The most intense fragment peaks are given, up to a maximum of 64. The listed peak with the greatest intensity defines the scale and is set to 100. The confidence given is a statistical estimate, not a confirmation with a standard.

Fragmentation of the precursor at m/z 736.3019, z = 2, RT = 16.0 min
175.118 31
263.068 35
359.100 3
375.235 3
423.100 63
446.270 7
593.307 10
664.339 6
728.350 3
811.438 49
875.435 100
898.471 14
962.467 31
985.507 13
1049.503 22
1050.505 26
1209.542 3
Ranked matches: {"M[+15.9949]DC[+57.0215]SSPNAM[+15.9949]ASLR": "99%"}
Chemical formula: C55H94N18O23S3
Calculated mass: 1470.5901 Da
Matched intensity: 99%
Backbone bonds with an ion: 9 of 12
Observed mass: 1470.589 Da
Interpreted peaks: 175.118 = y_1, 375.235 = y_3, 446.270 = y_4, 593.307 = y_5, 664.339 = y_6, 875.435 = y_8, 962.467 = y_9, 1049.503 = y_10, 1209.542 = y_11, 263.068 = b_2, 423.100 = b_3, 811.438 = y_8-CH4SO, 898.471 = y_9-CH4SO, 985.507 = y_10-CH4SO, 359.100 = b_3-CH4SO, 1050.505 = y_10 13C

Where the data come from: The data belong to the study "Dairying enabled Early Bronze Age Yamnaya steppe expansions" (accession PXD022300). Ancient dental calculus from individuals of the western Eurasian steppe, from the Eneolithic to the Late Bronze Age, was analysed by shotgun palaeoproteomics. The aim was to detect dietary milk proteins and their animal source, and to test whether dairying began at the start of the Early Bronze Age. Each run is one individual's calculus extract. Conditions of this sample: organism: Homo sapiens; material: dental calculus (ancient). The protein sample was treated with trypsin for digestion. Acquisition instrument: Q Exactive HF.